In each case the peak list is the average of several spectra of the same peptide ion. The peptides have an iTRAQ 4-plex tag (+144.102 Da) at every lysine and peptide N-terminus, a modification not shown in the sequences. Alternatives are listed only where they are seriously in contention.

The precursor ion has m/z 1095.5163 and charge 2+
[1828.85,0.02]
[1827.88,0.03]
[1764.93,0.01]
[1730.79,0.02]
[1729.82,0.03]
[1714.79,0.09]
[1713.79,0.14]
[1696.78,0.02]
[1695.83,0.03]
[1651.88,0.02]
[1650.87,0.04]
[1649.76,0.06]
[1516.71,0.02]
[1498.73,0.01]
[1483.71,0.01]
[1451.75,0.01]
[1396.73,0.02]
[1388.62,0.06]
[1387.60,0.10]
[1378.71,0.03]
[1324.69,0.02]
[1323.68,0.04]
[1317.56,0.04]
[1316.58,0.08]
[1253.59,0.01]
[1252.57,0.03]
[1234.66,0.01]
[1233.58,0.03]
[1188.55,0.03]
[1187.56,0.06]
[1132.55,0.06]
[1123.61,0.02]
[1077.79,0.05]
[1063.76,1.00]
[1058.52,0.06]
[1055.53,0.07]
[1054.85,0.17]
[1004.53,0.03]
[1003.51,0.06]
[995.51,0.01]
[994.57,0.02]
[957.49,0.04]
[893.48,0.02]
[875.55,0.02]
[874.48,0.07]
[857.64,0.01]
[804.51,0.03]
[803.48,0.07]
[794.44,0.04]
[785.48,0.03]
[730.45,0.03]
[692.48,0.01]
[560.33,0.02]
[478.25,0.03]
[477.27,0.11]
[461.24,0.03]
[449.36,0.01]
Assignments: y4 (461.24) | y5 +V (560.33) | y7 +SM[Oxidation] (794.44) | y8 +Y (957.49) | y9 +T (1058.52) | y10 +E (1187.56) | y11 +E (1316.58) | y12 +A (1387.60) | y15 +PTQ (1713.79) | y16 +N (1827.88) | b3 +AFN (477.27) | b6 +PTQ (803.48) | b7 +A (874.48) | b8 +E (1003.51) | b9 +E (1132.55) | b10 +T (1233.58) | b11 +Y (1396.73) | b12 +S (1483.71) | b14 +M[Oxidation]V (1729.82) | y15-H2O (1695.83) | b6-H2O (785.48) | b11-H2O (1378.71) | a3 (449.36) | b3 iso1 (478.25) | b6 iso1 (804.51) | b7 iso1 (875.55) | b8 iso1 (1004.53) | y10 iso1 (1188.55) | b10 iso1 (1234.66) | y11 iso1 (1317.56) | y12 iso1 (1388.62) | y15 iso1 (1714.79) | b14 iso1 (1730.79) | y16 iso1 (1828.85)
Likeliest peptide: AFNPTQAEETYSM[Oxidation]VTANR (99%)
Calculated monoisotopic mass: 2189.0181 Da
Cleavages seen: 11 of 17
Protein's organism: Arabidopsis thaliana
Stretches of unproven order: A1-F2, P4-Q6, T15-R18

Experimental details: The sample material stems from Arabidopsis thaliana. Fragmentation technique: CID. Fragments were measured at unit resolution, so match them within 0.5 m/z.